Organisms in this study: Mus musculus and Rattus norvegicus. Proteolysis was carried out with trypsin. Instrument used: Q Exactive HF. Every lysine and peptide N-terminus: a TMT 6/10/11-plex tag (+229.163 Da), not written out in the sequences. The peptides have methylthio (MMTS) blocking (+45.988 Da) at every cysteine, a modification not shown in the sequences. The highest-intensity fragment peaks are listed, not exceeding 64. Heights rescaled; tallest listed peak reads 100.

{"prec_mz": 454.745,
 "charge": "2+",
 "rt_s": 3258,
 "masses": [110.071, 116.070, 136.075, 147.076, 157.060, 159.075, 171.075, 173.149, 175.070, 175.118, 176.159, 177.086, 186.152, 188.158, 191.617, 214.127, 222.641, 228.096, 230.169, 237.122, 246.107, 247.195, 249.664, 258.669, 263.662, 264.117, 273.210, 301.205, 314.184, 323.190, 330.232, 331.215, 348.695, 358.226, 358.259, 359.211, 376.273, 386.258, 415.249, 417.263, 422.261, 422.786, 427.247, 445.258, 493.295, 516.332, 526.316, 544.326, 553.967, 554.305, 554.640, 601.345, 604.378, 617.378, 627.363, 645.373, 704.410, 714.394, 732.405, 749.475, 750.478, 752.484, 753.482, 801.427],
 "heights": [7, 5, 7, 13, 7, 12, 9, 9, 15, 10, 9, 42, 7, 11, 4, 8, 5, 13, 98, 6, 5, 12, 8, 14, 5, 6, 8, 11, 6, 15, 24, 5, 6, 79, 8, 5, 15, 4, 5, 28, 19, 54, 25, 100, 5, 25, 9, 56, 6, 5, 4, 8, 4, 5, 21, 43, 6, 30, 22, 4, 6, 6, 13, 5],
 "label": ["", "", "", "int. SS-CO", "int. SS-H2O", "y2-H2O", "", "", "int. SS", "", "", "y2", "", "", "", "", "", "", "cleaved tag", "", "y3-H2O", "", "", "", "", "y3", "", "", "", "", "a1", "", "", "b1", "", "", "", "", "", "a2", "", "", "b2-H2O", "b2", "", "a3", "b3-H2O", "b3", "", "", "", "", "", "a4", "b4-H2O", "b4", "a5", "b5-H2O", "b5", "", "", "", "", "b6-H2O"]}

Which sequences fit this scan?
QSVTSSA
ID confidence: firm, 99%

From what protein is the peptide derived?
Nck-associated protein 1 (Nckap1, P28660, Mus musculus), residues 1122 to 1128 (shared; other genes: 1).

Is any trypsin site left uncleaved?
There are none.

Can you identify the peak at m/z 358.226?
Ion b1 is the peak at m/z 358.226: the first residue (Q), charge 1+.

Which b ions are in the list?
b1, b2, b3, b4 and b5.